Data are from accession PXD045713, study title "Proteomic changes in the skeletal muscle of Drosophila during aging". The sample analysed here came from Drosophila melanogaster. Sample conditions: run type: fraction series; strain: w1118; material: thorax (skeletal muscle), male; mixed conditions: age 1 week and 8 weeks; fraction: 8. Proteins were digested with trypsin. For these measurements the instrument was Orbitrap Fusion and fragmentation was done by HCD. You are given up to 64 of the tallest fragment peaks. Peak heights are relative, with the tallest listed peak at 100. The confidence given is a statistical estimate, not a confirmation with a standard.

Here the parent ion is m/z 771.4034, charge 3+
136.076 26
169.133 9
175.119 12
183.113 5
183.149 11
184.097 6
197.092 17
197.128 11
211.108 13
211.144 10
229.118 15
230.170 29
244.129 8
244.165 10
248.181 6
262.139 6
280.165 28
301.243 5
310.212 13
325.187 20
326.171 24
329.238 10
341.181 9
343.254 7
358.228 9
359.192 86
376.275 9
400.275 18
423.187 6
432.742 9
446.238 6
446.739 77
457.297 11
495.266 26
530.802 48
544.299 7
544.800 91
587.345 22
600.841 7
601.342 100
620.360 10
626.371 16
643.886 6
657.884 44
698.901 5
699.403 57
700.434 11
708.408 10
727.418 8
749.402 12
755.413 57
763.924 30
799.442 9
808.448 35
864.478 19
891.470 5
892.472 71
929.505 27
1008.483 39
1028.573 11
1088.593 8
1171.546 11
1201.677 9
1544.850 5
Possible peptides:
1. [TMT6plex]-QVYESGDYLVGGDLAVIER, 90%
Modified residues: a TMT 6/10/11-plex tag on the N-terminus
Formula: C100[13C]4H163N24[15N]O34
Monoisotopic mass: 2311.1899 Da
Precursor mass error: -0.7 ppm
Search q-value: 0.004
Stretches of unproven order: S5-D7, G11-D13, A15-E18
Marked peaks:
- 175.119: y1
- 587.345: y5
- 700.434: y6
- 929.505: y9
- 1028.573: y10
- 358.228: b1
- 457.297: b2
- 620.360: b3
- 749.402: b4
- 1008.483: b7
- 1171.546: b8
- 136.076: immonium Y
- 230.170: intact tag